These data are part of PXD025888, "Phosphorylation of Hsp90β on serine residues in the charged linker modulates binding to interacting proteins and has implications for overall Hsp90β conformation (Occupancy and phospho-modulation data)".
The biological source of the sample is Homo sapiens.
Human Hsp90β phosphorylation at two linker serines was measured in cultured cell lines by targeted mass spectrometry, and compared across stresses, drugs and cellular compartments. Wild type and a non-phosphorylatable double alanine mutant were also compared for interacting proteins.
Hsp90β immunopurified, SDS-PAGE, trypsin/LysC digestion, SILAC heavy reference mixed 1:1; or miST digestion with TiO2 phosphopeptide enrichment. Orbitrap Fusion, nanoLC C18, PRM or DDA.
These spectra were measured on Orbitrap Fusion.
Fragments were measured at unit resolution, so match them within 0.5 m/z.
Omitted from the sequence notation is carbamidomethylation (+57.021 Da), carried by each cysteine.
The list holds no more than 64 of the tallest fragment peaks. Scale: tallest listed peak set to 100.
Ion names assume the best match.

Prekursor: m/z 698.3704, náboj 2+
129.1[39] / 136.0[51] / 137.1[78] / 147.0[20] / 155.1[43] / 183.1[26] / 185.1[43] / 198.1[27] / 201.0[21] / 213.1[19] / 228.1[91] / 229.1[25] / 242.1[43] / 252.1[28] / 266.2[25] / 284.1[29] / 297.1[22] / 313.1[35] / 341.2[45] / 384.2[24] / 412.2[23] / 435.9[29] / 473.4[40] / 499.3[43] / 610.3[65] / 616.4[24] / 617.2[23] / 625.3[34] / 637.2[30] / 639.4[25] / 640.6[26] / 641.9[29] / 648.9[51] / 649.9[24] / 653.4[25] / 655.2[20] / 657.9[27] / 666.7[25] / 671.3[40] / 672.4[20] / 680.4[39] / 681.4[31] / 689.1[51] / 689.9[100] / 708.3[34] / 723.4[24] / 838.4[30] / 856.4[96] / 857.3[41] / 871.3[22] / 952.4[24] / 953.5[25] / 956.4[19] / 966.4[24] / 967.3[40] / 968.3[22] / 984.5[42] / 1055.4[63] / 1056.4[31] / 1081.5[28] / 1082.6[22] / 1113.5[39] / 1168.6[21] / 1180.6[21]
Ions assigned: 129.1 (b(2)); 137.1 (y(1)-H2O); 155.1 (y(1)); 228.1 (b(3)); 242.1 (y(2)); 313.1 (a(4)); 341.2 (y(3) or b(4)); 384.2 (a(5)); 412.2 (b(5)); 499.3 (y(5)); 671.3 (y(7)); 672.4 (y(7) M+1); 689.1 (precursor-H2O++); 856.4 (y(9)); 857.3 (y(9) M+1); 984.5 (y(10)); 1055.4 (y(11)); 1056.4 (y(11) M+1); 1168.6 (y(12))
Hits:
#1 GAVLAQGQGDGTVSK(+8) (99%)
Molecular formula: C51[13C]6H98N16[15N]2O22 | Theoretical neutral mass: 1394.7245 Da | Precursor mass error: +1.2 ppm | Matched intensity: 39% | Source protein: DNA-binding protein RFX5 (RFX5, P48382) | Protein positions: 527-541 | Taxon: Homo sapiens | Observed mass: 1394.726 Da | Stretches of unproven order: G1-A2, G7-Q8, G9-D10, G11-V13